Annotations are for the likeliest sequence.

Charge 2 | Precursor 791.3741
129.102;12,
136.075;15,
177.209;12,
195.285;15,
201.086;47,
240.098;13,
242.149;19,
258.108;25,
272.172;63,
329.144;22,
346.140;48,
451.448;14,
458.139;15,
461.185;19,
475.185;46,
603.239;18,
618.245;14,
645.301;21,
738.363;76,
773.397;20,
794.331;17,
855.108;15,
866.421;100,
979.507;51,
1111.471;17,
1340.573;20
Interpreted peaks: y2 at 272.172, y7 at 738.363, y8 at 866.421, y9 at 979.507, b3 at 346.140, b4 at 475.185, b5 at 603.239, int. AE at 201.086, int. EQ-18 at 240.098, int. QI at 242.149, int. EQ at 258.108, int. AEQ at 329.144, immonium Y at 136.075
Call: (pyro)-QYAEQIQGGSQHPR (90%)
Mods: cyclisation to pyroglutamate on the N-terminus | Monoisotopic mass: 1580.7332 Da | Precursor mass error: +0.3 ppm | Intensity explained: 72% | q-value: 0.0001 | Measured neutral mass: 1580.734 Da | Stretches of unproven order: Q1-A3, G8-H12, P13-R14

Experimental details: Sample origin: Arabidopsis thaliana. The proteins were cleaved with trypsin. MS used: Q Exactive Plus.